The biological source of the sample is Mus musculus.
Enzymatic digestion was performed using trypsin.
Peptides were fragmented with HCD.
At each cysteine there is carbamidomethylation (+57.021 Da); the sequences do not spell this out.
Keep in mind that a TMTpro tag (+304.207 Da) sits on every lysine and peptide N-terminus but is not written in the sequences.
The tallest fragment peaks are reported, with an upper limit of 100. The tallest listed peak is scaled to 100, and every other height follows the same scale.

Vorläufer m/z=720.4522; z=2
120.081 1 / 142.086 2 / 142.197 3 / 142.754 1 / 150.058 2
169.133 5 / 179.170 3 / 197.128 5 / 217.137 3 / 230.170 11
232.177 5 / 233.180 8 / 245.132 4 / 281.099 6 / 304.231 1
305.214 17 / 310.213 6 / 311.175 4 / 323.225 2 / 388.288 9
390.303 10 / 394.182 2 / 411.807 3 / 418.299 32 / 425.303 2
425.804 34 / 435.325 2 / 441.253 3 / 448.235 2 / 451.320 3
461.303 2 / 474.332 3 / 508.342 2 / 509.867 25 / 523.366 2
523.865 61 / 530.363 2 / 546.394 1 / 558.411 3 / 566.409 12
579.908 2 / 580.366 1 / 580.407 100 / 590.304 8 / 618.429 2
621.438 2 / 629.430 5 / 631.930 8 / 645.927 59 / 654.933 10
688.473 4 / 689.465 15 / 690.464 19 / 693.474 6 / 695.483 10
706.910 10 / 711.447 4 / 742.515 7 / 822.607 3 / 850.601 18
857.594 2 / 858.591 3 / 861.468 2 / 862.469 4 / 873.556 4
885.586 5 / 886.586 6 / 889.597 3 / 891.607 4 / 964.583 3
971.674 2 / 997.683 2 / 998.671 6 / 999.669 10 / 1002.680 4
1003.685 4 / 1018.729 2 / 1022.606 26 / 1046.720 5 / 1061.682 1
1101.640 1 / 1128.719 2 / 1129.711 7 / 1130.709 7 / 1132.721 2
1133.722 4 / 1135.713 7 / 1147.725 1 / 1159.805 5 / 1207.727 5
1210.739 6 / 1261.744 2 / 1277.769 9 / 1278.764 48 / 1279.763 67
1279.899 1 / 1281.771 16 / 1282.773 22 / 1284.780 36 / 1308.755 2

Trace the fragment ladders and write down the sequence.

The precursor sits at m/z 720.4522 with charge 2+, so the neutral mass is 1438.890 Da.

Reading from the C-terminal end, the y series starts at water plus a proton (19.018):
y1 150.058: +131.040 = M
y2 281.099: +131.041 = M
y3 394.182: +113.083 = L/I
y5 590.304: +196.122 = tentatively P + V, order unknown
y6 1022.606: +432.302 = K(+304.21)
Gap from the last y ion to MH+: 417.29 = L/I with the terminal +304.21

Starting from a proton (1.007), the b series reads from the N-terminus:
b1 418.299: +417.292 = L/I with the terminal +304.21
b2 850.601: +432.302 = K(+304.21)
b4 1046.720: +196.119 = tentatively P + V, order unknown
b5 1159.805: +113.085 = L/I
Last b ion to MH+ minus water: 262.08 = tentatively D + F, or D + M(+15.99), or M + M, order unknown

Result: LK<196.119>LMM, incomplete where a mass is shown. Leu and Ile weigh the same, so both are written L.

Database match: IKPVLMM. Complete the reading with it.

196.119: PV, 196.121 by calculation
The whole peptide comes to 1438.890 Da, against 1438.890 measured.

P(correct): 85%
Assignments: b5++ = 580.407, b4++ = 523.865, b6++ = 645.927, b1 = 418.299, y6 = 1022.606, b2 = 850.601, whole tag = 305.214, a1 = 390.303, y5 = 590.304, internal-KPVL = 742.515, y2 = 281.099, internal-PVL = 310.213, internal-KPV = 629.430, b5 = 1159.805, b4 = 1046.720, prec-H2O++ = 711.447, a2 = 822.607, internal-PVLM = 441.253, y1 = 150.058, a4 = 1018.729, y3 = 394.182